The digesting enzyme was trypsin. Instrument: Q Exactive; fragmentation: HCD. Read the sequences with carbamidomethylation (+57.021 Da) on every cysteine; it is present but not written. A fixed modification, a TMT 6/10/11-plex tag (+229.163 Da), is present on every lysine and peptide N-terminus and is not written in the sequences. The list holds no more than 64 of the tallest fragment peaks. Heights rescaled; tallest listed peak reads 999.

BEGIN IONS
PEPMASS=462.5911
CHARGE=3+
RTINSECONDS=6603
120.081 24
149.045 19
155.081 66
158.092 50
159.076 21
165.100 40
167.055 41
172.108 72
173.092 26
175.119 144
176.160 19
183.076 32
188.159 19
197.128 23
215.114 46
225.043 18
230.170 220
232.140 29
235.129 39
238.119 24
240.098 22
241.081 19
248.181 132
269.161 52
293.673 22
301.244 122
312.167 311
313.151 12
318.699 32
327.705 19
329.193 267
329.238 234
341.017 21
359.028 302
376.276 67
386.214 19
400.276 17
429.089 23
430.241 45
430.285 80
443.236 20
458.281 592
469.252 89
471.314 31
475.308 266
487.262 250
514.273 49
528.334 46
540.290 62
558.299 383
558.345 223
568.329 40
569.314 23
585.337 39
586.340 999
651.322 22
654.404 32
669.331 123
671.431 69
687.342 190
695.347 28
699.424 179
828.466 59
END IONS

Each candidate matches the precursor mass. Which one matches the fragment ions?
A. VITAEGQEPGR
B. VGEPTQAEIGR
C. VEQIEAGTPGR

C

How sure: secure, 99%
Ions assigned:
  175.119 y1
  232.140 y2
  329.193 y3
  165.100 y3++
  430.241 y4
  487.262 y5
  558.299 y6
  687.342 y7
  329.238 b1
  458.281 b2
  586.340 b3
  699.424 b4
  828.466 b5
  158.092 y1-NH3
  215.114 y2-NH3
  312.167 y3-NH3
  469.252 y5-H2O
  235.129 y5-H2O++
  540.290 y6-H2O
  669.331 y7-H2O
  568.329 b3-H2O
  569.314 b3-NH3
  301.244 a1
  430.285 a2
  558.345 a3
  671.431 a4
  155.081 int PG
  159.076 int GT
  313.151 int GTPG
  230.170 tag ion